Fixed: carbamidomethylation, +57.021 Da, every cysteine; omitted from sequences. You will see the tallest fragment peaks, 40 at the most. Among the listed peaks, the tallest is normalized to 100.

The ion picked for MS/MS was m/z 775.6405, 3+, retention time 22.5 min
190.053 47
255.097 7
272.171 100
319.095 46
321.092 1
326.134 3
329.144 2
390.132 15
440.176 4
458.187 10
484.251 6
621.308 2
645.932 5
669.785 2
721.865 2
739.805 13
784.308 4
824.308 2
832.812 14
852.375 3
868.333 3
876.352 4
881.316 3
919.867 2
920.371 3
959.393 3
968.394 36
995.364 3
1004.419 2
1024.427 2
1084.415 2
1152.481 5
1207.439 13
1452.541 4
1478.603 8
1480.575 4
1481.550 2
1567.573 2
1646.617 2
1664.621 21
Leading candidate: (ac)-M(ox)EAPSGSEPGGDGAGDCAHPDPR
Posterior probability: 99%
Modifications: acetylation on the N-terminus and oxidation on M1
Chemical formula: C91H137N29O39S2
Calculated mass: 2323.9070 Da
Mass error: -3.1 ppm
What each peak is:
190.053 47 b1
255.097 7 b2-CH4SO
272.171 100 y2
319.095 46 b2
321.092 1 n/a
326.134 3 b3-CH4SO
329.144 2 PSGS internal
390.132 15 b3
440.176 4 n/a
458.187 10 PSGSE internal
484.251 6 y4
621.308 2 y5
645.932 5 y20+++
669.785 2 n/a
721.865 2 n/a
739.805 13 y15++
784.308 4 n/a
824.308 2 n/a
832.812 14 n/a
852.375 3 y7
868.333 3 n/a
876.352 4 y18++
881.316 3 n/a
919.867 2 y19++
920.371 3 y19++ isotope
959.393 3 y20-H2O++
968.394 36 y20++
995.364 3 n/a
1004.419 2 n/a
1024.427 2 y9
1084.415 2 n/a
1152.481 5 y11
1207.439 13 n/a
1452.541 4 n/a
1478.603 8 y15
1480.575 4 n/a
1481.550 2 n/a
1567.573 2 n/a
1646.617 2 n/a
1664.621 21 n/a

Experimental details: Source species: Homo sapiens. Digestion: trypsin. Acquired with HCD fragmentation.